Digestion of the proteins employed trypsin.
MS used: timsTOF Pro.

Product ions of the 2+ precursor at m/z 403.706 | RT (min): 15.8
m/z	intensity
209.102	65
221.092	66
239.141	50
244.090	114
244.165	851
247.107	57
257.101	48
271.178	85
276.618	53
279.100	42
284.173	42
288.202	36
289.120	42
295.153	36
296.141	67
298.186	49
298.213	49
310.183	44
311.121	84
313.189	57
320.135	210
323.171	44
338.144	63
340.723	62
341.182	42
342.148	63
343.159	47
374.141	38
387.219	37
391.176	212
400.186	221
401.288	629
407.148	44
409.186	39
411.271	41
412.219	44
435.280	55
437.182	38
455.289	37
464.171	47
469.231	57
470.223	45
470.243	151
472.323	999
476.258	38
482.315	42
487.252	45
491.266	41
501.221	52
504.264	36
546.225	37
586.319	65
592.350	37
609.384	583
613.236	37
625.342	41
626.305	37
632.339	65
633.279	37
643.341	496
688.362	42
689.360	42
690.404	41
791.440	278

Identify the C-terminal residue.
Lysine [K].

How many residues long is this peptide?
A total of 7 residues.

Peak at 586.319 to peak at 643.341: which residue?
The distance between the peaks is 57.022, which fits the residue mass of glycine (G), 57.021.

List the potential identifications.
YGVQDPK, probability 99%

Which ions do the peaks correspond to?
244.165 (y(2)), 487.252 (y(4)), 586.319 (y(5)), 643.341 (y(6)), 221.092 (b(2)), 341.182 (y(3)-H2O), 470.223 (y(4)-NH3), 343.159 (internal-VQD)

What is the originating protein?
Methylmalonyl-CoA mutase MeaA-like protein (CCNA_03177, A0A0H3CCK3), residues 250 to 256.

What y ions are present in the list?
y2, y4, y5 and y6.

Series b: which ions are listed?
b2.

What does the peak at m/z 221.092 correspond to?
Assignment for m/z 221.092: b(2), i.e. the first 2 residues (YG), charge 1+.